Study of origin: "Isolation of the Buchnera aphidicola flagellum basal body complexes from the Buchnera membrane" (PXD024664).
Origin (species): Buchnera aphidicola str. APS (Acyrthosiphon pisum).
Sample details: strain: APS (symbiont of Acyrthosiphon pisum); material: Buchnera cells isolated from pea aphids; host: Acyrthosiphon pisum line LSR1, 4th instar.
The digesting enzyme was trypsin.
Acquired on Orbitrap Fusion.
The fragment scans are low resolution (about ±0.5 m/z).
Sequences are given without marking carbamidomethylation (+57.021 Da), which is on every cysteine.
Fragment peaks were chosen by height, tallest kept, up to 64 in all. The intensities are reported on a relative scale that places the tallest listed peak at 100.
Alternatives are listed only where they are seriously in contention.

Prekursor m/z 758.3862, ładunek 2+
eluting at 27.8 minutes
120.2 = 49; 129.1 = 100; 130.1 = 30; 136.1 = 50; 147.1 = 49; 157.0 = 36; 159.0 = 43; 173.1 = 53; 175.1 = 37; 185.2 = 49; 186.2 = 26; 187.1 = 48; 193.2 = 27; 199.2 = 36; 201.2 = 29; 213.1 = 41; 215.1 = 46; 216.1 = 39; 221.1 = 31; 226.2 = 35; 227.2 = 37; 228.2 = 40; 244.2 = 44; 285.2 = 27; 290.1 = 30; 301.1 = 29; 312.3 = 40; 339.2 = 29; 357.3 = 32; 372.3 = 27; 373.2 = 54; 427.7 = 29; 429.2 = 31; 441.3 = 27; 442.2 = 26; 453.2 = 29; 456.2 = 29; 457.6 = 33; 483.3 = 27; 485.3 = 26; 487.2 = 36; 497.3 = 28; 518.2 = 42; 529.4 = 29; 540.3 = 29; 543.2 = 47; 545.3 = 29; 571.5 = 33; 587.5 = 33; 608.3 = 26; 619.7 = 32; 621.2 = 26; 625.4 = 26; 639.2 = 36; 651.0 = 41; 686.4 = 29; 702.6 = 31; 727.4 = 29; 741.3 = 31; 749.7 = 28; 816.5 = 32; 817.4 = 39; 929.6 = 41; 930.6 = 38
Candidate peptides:
* LTNEEINAIENQK | secure
Calculated monoisotopic mass: 1514.7577 Da | Share of listed intensity explained: 22% | Backbone bonds with an ion: 6 of 12 | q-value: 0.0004 | Source protein: NADH-quinone oxidoreductase subunit E (nuoE, P57255) | Position in protein: 10-22 | Order not fixed by the main ion series: L1-T2, N3-E5, A8-I9, E10-Q12
Assigned peaks:
120.2 = 49 = unassigned; 129.1 = 100 = y1-18; 130.1 = 30 = unassigned; 136.1 = 50 = unassigned; 147.1 = 49 = y1; 157.0 = 36 = unassigned; 159.0 = 43 = unassigned; 173.1 = 53 = unassigned; 175.1 = 37 = unassigned; 185.2 = 49 = unassigned; 186.2 = 26 = unassigned; 187.1 = 48 = a2; 193.2 = 27 = unassigned; 199.2 = 36 = unassigned; 201.2 = 29 = unassigned; 213.1 = 41 = unassigned; 215.1 = 46 = b2; 216.1 = 39 = unassigned; 221.1 = 31 = unassigned; 226.2 = 35 = unassigned; 227.2 = 37 = unassigned; 228.2 = 40 = unassigned; 244.2 = 44 = unassigned; 285.2 = 27 = unassigned; 290.1 = 30 = unassigned; 301.1 = 29 = a3; 312.3 = 40 = unassigned; 339.2 = 29 = unassigned; 357.3 = 32 = unassigned; 372.3 = 27 = y3-17; 373.2 = 54 = unassigned; 427.7 = 29 = unassigned; 429.2 = 31 = unassigned; 441.3 = 27 = b4-17; 442.2 = 26 = unassigned; 453.2 = 29 = unassigned; 456.2 = 29 = unassigned; 457.6 = 33 = unassigned; 483.3 = 27 = unassigned; 485.3 = 26 = unassigned; 487.2 = 36 = unassigned; 497.3 = 28 = unassigned; 518.2 = 42 = y4; 529.4 = 29 = unassigned; 540.3 = 29 = unassigned; 543.2 = 47 = unassigned; 545.3 = 29 = unassigned; 571.5 = 33 = unassigned; 587.5 = 33 = unassigned; 608.3 = 26 = unassigned; 619.7 = 32 = unassigned; 621.2 = 26 = unassigned; 625.4 = 26 = unassigned; 639.2 = 36 = unassigned; 651.0 = 41 = unassigned; 686.4 = 29 = unassigned; 702.6 = 31 = y6; 727.4 = 29 = unassigned; 741.3 = 31 = unassigned; 749.7 = 28 = precursor-18^2; 816.5 = 32 = y7; 817.4 = 39 = unassigned; 929.6 = 41 = y8; 930.6 = 38 = unassigned